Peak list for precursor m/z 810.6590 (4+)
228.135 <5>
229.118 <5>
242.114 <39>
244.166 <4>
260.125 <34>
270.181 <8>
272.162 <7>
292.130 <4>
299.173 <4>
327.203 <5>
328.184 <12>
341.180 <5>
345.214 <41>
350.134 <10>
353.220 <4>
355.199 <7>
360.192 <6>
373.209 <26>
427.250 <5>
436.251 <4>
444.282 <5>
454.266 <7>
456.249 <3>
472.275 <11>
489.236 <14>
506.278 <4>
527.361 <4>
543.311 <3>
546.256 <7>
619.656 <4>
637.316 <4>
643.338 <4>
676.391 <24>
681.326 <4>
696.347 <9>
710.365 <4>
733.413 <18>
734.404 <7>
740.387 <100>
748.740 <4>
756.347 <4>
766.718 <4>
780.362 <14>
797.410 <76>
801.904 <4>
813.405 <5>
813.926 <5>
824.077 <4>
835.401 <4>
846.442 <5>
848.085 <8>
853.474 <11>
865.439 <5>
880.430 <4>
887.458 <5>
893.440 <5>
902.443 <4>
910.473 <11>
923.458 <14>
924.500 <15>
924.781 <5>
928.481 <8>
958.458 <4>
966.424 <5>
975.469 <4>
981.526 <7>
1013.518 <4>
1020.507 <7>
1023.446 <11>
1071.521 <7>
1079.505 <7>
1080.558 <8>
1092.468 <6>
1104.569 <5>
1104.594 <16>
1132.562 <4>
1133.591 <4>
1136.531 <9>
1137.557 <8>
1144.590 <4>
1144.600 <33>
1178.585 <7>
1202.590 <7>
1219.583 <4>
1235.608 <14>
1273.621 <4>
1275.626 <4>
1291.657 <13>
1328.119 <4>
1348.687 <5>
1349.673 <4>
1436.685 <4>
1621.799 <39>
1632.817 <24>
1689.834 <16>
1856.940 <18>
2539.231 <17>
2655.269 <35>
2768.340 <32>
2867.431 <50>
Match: TTGIVLDAGDGVTH[Carbamidomethyl]NVPVYEGYALPHAIM[Oxidation]R 0.70 / another sequence or form 0.30
Peak labels: 242.114 b3-18 | 260.125 b3 | 270.181 internal-GIV | 272.162 internal-TGI | 292.130 internal-GYA | 328.184 internal-VLD | 345.214 a4 | 350.134 internal-YEG | 355.199 b4-18 | 360.192 internal-PVY | 373.209 b4 | 444.282 a5 | 454.266 b5-18 | 472.275 b5 | 489.236 internal-PVYE | 506.278 y4 | 546.256 internal-PVYEG | 637.316 y11(2+) | 643.338 y5 | 676.391 y6-64 | 740.387 y6 | 853.474 y7 | 923.458 y16(2+) | 924.500 y8 | 975.469 b19-17(2+) | 1020.507 y17(2+) | 1144.590 y10 | 1273.621 y11 | 1328.119 y24(2+) | 1436.685 y12 | 1632.817 y14 | 2655.269 y24 | 2768.340 y25 | 2867.431 y26

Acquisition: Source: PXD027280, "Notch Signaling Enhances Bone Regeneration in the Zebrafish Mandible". Source organism: Danio rerio. Sample conditions: material: regenerating mandible tissue. The digesting enzyme was trypsin. Mass spectrometer: Q Exactive HF. These are deconvoluted peaks, so an ion of higher charge, the precursor included, can appear at its 1+ m/z.